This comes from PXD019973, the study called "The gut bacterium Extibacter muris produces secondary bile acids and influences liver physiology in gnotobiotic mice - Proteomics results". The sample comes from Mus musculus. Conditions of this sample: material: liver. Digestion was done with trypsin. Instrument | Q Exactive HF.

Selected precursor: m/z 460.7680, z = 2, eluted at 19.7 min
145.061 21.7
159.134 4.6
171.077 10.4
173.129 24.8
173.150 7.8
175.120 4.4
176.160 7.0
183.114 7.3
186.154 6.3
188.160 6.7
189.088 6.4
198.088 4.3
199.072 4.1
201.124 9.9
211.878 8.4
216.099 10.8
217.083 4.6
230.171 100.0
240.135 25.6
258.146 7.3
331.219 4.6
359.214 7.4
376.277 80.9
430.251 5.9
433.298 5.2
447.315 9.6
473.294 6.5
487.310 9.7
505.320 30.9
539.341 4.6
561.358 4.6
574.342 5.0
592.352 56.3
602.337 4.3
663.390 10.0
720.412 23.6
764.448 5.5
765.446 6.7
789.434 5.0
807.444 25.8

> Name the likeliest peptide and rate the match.
ISGASEK[TMT6plex], 99%

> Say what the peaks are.
145.061 (int(SG)); 173.129 (a2+); 183.114 (b2-H2O+); 189.088 (int(SE-CO)); 198.088 (int(SGA-H2O)); 199.072 (int(SE-H2O)); 201.124 (b2+); 216.099 (int(SGA)); 217.083 (int(SE)); 230.171 (intact tag); 240.135 (b3-H2O+); 258.146 (b3+); 376.277 (y1+); 487.310 (y2-H2O+); 505.320 (y2+); 574.342 (y3-H2O+); 592.352 (y3+); 663.390 (y4+); 720.412 (y5+); 789.434 (y6-H2O+); 807.444 (y6+)

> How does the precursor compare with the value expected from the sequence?
Calc. m/z 460.7662, error +4.0 ppm.